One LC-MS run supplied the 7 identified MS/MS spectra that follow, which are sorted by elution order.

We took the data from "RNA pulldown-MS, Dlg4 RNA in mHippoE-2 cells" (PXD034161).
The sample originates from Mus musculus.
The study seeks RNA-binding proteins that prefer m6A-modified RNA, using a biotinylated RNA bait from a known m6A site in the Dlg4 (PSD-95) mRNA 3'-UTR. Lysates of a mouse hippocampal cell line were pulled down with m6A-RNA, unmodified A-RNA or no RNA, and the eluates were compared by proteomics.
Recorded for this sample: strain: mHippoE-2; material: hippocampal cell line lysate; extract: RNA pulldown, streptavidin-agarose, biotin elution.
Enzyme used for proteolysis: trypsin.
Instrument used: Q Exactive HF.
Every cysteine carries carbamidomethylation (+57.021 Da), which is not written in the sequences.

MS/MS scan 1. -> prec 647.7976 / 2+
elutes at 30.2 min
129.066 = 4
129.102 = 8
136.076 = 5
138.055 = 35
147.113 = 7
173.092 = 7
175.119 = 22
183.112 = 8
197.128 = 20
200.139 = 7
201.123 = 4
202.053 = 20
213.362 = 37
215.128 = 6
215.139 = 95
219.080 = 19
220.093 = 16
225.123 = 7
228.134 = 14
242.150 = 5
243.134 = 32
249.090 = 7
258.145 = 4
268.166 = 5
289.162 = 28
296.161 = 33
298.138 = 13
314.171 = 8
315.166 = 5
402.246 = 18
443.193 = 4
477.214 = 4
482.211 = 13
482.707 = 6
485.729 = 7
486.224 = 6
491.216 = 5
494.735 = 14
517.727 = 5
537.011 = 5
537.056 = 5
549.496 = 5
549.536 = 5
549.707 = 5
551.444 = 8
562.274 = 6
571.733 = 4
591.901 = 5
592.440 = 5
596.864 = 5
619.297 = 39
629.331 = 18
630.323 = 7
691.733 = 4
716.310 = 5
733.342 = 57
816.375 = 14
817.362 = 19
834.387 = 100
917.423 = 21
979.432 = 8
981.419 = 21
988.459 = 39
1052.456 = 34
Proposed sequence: EIAM[Oxidation]TNGCINR 99%
Mods: oxidation on M4 | Share of listed intensity explained: 67% | Neutral mass: 1293.581 Da
Annotation:
y1 +R	175.12
y2 +N	289.16
y3 +I	402.25
y4 +C	562.27
y5 +G	619.30
y6 +N	733.34
y7 +T	834.39
y8 +M[Oxidation]	981.42
y8^2	491.22
y9 +A	1052.46
b2 +EI	243.13
b3 +A	314.17
y6-NH3	716.31
y7-H2O	816.38
y7-NH3	817.36
y8-CH4SO	917.42
y8-H2O^2	482.21
y8-NH3^2	482.71
y9-CH4SO	988.46
y9-H2O^2	517.73
b2-H2O	225.12
b3-H2O	296.16
b4-H2O	443.19
a2	215.14
internal IN-CO	200.14
internal AM[Oxidation]	219.08
internal IN	228.13
internal M[Oxidation]T	249.09

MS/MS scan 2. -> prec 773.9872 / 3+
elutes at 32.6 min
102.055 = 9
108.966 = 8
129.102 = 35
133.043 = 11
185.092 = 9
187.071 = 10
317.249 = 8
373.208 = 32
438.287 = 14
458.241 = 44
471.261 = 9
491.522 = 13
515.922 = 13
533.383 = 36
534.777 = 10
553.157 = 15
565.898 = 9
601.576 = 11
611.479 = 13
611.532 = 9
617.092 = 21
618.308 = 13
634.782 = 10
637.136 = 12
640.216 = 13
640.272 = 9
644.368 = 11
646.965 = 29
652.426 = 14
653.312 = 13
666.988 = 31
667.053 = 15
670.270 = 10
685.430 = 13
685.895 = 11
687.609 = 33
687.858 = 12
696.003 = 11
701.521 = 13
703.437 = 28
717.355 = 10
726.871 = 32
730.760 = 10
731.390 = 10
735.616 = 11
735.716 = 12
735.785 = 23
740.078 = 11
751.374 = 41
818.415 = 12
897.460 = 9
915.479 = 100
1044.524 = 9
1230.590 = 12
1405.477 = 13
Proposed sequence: EDGHSESSTCGEEPSISGTPEK 90%
Mods: only the fixed ones | Share of listed intensity explained: 32% | Neutral mass: 2318.940 Da
Annotation:
y3 +PEK	373.21
y6 +SGT	618.31
y7 +I	731.39
y8 +S	818.42
y9 +P	915.48
y9^2	458.24
y10 +E	1044.52
y12 +GE	1230.59
b13	1405.48
y1-H2O	129.10
y9-H2O	897.46
a1	102.06
imm. C(cam)	133.04

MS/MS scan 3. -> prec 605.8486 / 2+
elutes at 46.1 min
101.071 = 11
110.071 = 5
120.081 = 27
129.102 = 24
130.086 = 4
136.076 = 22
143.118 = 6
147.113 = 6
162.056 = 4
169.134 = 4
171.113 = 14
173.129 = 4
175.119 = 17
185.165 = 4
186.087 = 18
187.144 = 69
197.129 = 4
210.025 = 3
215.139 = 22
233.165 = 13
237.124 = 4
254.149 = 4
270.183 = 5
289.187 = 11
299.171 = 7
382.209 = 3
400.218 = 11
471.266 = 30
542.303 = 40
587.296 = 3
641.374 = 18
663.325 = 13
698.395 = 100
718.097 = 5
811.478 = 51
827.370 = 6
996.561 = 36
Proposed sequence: TLGQLGVAPAQR 99%
Mods: none | Share of listed intensity explained: 74% | Neutral mass: 1209.683 Da
Annotation:
y1 +R	175.12
y4 +PAQ	471.27
y5 +A	542.30
y6 +V	641.37
y7 +G	698.40
y8 +L	811.48
y10 +GQ	996.56
b2 +TL	215.14
b4 +GQ	400.22
b2-H2O	197.13
b3-H2O	254.15
b4-H2O	382.21
a2	187.14
internal LG-CO	143.12
internal LG	171.11
internal GQ	186.09
internal LGV	270.18
internal LGQ	299.17
imm. Q	101.07

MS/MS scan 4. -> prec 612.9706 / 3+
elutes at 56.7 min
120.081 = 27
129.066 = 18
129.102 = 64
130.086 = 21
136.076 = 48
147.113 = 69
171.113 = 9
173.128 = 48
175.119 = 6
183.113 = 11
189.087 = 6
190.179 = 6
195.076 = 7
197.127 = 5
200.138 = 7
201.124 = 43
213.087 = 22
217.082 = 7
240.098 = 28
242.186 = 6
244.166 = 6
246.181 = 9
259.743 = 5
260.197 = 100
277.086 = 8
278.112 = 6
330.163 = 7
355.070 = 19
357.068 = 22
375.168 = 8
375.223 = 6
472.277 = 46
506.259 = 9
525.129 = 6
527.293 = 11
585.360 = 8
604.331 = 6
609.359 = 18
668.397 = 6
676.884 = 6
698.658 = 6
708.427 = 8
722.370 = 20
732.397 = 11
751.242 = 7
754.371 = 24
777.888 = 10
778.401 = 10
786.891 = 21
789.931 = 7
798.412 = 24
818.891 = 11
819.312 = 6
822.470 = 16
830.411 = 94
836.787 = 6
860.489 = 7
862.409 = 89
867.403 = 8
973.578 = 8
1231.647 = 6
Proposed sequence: ISEM[Oxidation]EEELKM[Oxidation]LPDLK 99%
Mods: oxidation on M4 and oxidation on M10 | Share of listed intensity explained: 66% | Neutral mass: 1835.890 Da
Annotation:
y1 +K	147.11
y2 +L	260.20
y3 +D	375.22
y4 +P	472.28
y5 +L	585.36
y6 +M[Oxidation]	732.40
y7 +K	860.49
y8 +L	973.58
y10 +EE	1231.65
y12^2 +M[Oxidation]E	754.37
y13^2 +E	818.89
y14^2 +S	862.41
b2 +IS	201.12
b3 +E	330.16
y1-H2O	129.10
y1-NH3	130.09
y2-H2O	242.19
y6-CH4SO	668.40
y12-CH4SO^2	722.37
y13-CH4SO^2	786.89
y14-CH4SO^2	830.41
b2-H2O	183.11
a2	173.13
internal SE-CO	189.09
internal PD	213.09
internal SE	217.08
internal EM[Oxidation]	277.09

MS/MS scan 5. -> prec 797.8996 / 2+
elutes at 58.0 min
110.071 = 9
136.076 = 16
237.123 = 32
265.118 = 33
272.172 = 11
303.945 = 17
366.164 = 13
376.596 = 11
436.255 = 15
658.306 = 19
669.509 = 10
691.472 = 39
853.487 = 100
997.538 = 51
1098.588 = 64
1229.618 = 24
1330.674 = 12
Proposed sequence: TYTMTGSPGSGGLLPR 90%
Mods: none | Share of listed intensity explained: 75% | Neutral mass: 1593.785 Da
Annotation:
y2 +PR	272.17
y9	853.49
y11 +GS	997.54
y12 +T	1098.59
y13 +M	1229.62
y14 +T	1330.67
b2 +TY	265.12
b3 +T	366.16
a2	237.12
imm. Y	136.08

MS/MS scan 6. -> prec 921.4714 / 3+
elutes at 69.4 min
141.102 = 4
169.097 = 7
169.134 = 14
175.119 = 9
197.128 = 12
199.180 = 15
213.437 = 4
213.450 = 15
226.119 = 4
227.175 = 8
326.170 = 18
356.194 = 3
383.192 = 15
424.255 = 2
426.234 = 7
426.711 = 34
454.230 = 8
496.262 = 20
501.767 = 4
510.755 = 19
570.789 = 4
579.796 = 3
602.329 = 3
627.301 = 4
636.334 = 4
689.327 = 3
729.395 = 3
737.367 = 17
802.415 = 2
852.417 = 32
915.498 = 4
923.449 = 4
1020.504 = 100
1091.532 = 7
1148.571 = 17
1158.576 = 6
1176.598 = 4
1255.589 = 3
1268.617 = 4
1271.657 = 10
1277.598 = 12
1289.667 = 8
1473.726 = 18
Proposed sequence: ILGGQLM[Oxidation]SVSSSLPVEGAPAPQMPHSR 99%
Mods: oxidation on M7 | Share of listed intensity explained: 89% | Neutral mass: 2761.392 Da
Annotation:
y1 +R	175.12
y4 +PHS	496.26
y5 +M	627.30
y7 +PQ	852.42
y7^2	426.71
y8 +A	923.45
y9 +P	1020.50
y9^2	510.76
y10 +A	1091.53
y11 +G	1148.57
y12 +E	1277.60
y14 +PV	1473.73
y14^2	737.37
y25^2	1268.62
b2 +IL	227.18
b7	729.40
b9 +SV	915.50
b12 +SSS	1176.60
b13 +L	1289.67
b12-H2O	1158.58
b13-H2O	1271.66
a2	199.18
internal AP-CO	141.10
internal AP	169.10
internal PV-CO	169.13
internal PV	197.13
internal PQ	226.12
internal PVE	326.17
internal LGGQ	356.19
internal PVEG	383.19
internal PVEGA	454.23

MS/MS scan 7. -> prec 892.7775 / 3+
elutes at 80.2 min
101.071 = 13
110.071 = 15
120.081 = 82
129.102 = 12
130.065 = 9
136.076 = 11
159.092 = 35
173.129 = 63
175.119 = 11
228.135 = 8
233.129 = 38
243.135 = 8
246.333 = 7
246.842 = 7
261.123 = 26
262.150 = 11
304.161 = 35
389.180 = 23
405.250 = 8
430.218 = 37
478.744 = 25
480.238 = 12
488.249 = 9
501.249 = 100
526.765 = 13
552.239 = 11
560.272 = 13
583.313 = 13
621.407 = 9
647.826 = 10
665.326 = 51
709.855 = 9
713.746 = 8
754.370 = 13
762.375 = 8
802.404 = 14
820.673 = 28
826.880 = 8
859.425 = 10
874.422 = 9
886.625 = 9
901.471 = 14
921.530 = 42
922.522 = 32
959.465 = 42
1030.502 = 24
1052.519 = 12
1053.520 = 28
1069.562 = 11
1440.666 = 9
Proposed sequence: LDGHELPPPISFDVEAPTM[Oxidation]LPPCK 90%
Mods: oxidation on M19 | Share of listed intensity explained: 45% | Neutral mass: 2675.311 Da
Annotation:
y4	501.25
y8	959.47
y8^2	480.24
y9 +A	1030.50
b5	552.24
b6 +L	665.33
b7 +P	762.38
b8 +P	859.43
b8^2	430.22
b9^2 +P	478.74
b10 +I	1069.56
b13^2 +SFD	709.86
y1-H2O	129.10
internal EL	243.14
internal LPPP	405.25
internal PISFD	560.27
imm. H	110.07
imm. F	120.08